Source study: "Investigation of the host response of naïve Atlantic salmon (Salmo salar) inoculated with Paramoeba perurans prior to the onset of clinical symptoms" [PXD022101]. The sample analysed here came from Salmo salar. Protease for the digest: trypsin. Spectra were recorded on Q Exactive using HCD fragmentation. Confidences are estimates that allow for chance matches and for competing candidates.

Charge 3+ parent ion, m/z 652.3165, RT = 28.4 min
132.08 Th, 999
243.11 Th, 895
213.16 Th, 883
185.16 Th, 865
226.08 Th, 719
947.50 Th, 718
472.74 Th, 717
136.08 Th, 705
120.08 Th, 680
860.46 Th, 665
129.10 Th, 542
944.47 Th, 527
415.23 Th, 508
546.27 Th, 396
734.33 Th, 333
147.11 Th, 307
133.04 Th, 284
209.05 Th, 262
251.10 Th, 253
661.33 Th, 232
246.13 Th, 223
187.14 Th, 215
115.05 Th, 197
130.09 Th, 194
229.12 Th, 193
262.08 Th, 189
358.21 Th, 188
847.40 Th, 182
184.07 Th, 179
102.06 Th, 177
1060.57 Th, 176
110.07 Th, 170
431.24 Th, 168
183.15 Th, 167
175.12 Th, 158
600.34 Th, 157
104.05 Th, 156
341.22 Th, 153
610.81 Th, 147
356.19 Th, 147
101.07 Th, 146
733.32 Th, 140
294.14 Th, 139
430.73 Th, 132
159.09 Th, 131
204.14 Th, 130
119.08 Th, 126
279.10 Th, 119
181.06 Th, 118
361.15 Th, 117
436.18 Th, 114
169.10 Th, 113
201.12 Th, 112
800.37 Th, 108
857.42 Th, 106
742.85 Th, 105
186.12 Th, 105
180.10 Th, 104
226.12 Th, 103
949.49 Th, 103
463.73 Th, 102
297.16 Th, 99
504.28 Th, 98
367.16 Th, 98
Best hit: NQIDYTC(cam)ISPYK(cam)GPGGK
Match confidence: 90%
Modified residues: carbamidomethylation on C7 and carbamidomethylation on K12
Error: +1.1 ppm
Bond coverage: 13 of 16
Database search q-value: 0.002
Taxon: Salmo salar
Order taken from the database: N1-Q2, P10-Y11, P14-G15
Fragment annotation:
immonium Q	101.07
y1-H2O	129.10
y1-NH3	130.09
immonium C(cam)	133.04
immonium Y	136.08
y1	147.11
y2-H2O	186.12
y2	204.14
b2-NH3	226.08
b2	243.11
b3	356.19
y4	358.21
internal-C(cam)IS	361.15
y5	415.23
y8^2	430.73
y6	600.34
y11^2	610.81
y12^2	661.33
y13^2	742.85
y14^2	800.37
y8	860.46
y9	947.50
y10	1060.57